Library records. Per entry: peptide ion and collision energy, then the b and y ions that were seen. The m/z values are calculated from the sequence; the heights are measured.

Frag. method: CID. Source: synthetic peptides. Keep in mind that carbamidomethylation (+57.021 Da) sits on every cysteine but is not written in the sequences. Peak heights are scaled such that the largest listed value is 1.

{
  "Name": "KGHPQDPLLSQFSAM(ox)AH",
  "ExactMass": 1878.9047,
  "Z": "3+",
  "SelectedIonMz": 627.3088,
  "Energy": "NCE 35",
  "Mz": [227.114,323.183,332.164,340.147,374.149,380.690,404.176,420.235,437.233,445.186,447.692,493.775,504.234,532.218,537.291,548.294,560.776,601.320,609.303,663.321,666.816,674.854,679.287,718.370,730.846,753.889,760.374,779.372,807.345,827.406,847.901,862.925,873.458,876.412,894.377,986.542,1007.461,1073.574,1201.632,1217.598],
  "i": [0.030,0.090,0.030,0.030,0.050,0.050,0.060,0.010,0.210,0.150,0.130,1.000,0.100,0.650,0.390,0.050,0.030,0.930,0.710,0.320,0.130,0.890,0.840,0.290,0.030,0.100,0.030,0.220,0.160,0.100,0.070,0.210,0.200,0.110,0.450,0.280,0.100,0.070,0.020,0.020],
  "label": ["y2","b3","b6++","y6++","y3","b7++","y7++","b4","b8++","y4","y8++","b9++","y9++","y5","b10++","b5","y10++","b11++","y11++","b6","y12++","b12++","y6","b13++","y13++","b14++","b7","y14++","y7","b15++","y15++","b16++","b8","y16++","y8","b9","y9","b10","b11","y11"]
}

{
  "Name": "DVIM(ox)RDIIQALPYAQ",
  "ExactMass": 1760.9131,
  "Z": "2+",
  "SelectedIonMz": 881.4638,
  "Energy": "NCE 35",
  "Mz": [478.230,586.311,591.314,642.853,662.351,691.379,772.911,774.416,790.409,808.429,859.434,903.493,972.518,1100.577,1171.614,1284.698],
  "i": [0.380,0.030,0.090,0.050,0.010,0.020,0.090,0.010,0.070,0.210,0.100,0.020,0.130,0.090,0.160,1.000],
  "label": ["y4","b10++","y5","b11++","y6","b12++","b13++","y13++","y7","b14++","b7","y8","b8","b9","b10","b11"]
}

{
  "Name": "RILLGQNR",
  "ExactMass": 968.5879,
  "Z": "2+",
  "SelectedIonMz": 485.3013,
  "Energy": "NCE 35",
  "Mz": [175.119,237.625,270.192,277.195,289.162,294.167,341.224,350.709,383.277,398.245,407.251,417.220,474.242,496.361,553.382,587.326,681.441,700.410,795.484,813.494],
  "i": [0.460,0.070,0.110,0.010,0.110,0.020,0.040,0.020,0.480,0.050,0.050,0.100,0.330,0.640,0.310,0.360,0.500,0.800,0.510,1.000],
  "label": ["y1","y4++","b2","b5++","y2","y5++","b6++","y6++","b3","b7++","y7++","y3","y4","b4","b5","y5","b6","y6","b7","y7"]
}

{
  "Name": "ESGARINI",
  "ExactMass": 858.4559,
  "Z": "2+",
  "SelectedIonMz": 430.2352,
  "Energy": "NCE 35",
  "Mz": [132.102,217.082,246.145,274.103,307.666,322.198,345.140,359.229,364.688,365.714,501.242,515.330,586.367,614.326,643.389,728.369,730.421],
  "i": [0.444,0.093,1.000,0.037,0.037,0.167,0.037,0.315,0.852,0.093,0.037,0.259,0.093,0.333,0.241,0.370,0.093],
  "label": ["y1","b2","y2","b3","b6++","y6++","b4","y3","b7++","y7++","b5","y4","y5","b6","y6","b7","y7"]
}

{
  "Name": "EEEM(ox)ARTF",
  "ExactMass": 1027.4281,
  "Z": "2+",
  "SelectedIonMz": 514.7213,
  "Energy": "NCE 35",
  "Mz": [166.086,259.092,267.134,321.157,385.679,388.135,423.235,432.182,450.200,494.272,535.170,606.208,641.308,762.309,770.350,863.356],
  "i": [0.309,0.103,0.660,0.052,0.412,0.031,1.000,0.268,0.041,0.773,0.031,0.052,0.186,0.113,0.175,0.082],
  "label": ["y1","b2","y2","y5++","y6++","b3","y3","b7++","y7++","y4","b4","b5","y5","b6","y6","b7"]
}

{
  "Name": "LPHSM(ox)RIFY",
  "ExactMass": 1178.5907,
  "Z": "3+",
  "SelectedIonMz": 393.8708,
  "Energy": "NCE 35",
  "Mz": [182.081,211.144,329.150,348.203,369.689,373.189,416.705,426.231,485.234,499.766,533.761,832.402],
  "i": [0.280,0.010,0.060,0.060,0.030,0.180,0.050,0.120,0.110,0.390,1.000,0.010],
  "label": ["y1","b2","y2","b3","b6++","y5++","y6++","b7++","y7++","b8++","y8++","y6"]
}